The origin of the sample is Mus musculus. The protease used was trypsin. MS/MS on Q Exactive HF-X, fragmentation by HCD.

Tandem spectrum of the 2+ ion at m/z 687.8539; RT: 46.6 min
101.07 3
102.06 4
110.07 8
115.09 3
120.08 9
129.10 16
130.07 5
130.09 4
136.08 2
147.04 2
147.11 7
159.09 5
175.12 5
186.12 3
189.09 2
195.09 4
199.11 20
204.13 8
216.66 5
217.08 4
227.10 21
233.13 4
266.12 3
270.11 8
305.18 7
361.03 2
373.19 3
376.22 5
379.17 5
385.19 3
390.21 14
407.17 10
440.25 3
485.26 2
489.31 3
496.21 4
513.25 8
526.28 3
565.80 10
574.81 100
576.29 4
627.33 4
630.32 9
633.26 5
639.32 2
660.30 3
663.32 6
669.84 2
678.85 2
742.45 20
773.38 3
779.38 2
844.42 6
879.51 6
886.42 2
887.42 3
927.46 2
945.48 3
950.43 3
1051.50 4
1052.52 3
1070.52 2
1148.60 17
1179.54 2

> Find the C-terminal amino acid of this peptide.
K = lysine.

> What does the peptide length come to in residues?
Its length is 14 residues.

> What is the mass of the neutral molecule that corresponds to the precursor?
Mass (neutral) 1373.693 Da, computed as (m/z − 1.00728) × 2.

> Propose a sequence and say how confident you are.
PEPGDHPGVLATGK
Match probability: 99%

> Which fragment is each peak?
574.81 y(12)++, 227.10 b(2), 742.45 y(8), 199.11 a(2), 1148.60 y(12), 129.10 y(1)-H2O, 565.80 y(12)-H2O++, 407.17 internal PGDH, 630.32 y(13)-H2O++, 110.07 Imm-H, 204.13 y(2), 270.11 internal PGD, 147.11 y(1), 305.18 y(3), 879.51 y(9), 376.22 y(4), 633.26 b(6), 130.09 y(1)-NH3, 102.06 Imm-E, 496.21 b(5), 489.31 y(5), 1052.52 b(11)-H2O, 440.25 y(9)++, 186.12 y(2)-H2O, 526.28 y(11)++, 678.85 p-H2O++, 1070.52 b(11), 639.32 y(13)++, 886.42 b(9)

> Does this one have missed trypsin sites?
It has none.